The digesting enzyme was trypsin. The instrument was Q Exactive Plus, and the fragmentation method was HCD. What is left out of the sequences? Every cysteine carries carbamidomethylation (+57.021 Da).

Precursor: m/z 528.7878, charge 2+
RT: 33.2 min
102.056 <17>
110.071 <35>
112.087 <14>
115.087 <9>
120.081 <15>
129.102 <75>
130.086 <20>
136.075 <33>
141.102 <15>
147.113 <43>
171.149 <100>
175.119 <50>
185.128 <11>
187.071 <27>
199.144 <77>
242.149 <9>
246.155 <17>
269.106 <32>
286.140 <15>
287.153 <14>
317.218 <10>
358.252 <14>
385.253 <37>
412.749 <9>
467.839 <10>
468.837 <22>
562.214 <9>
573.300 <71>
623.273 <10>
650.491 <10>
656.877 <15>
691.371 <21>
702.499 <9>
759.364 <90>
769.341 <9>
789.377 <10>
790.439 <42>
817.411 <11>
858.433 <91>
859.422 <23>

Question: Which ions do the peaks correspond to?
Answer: y1+ +R (175.119), y2+ +A (246.155), y5+ +PTE (573.300), y5++ (287.153), y7+ +GE (759.364), y8+ +V (858.433), b2+ +VV (199.144), a2+ (171.149), int GE (187.071), int VGE (286.140), Imm-E (102.056), Imm-R-NH3 (112.087)

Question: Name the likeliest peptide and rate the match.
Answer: VVVGEPTEAR
ID confidence: firm

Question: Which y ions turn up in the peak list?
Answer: y1, y2, y5, y7 and y8.

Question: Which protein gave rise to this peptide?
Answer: Solute carrier family 45 member 3 (SLC45A3, Q96JT2), residues 472 to 481.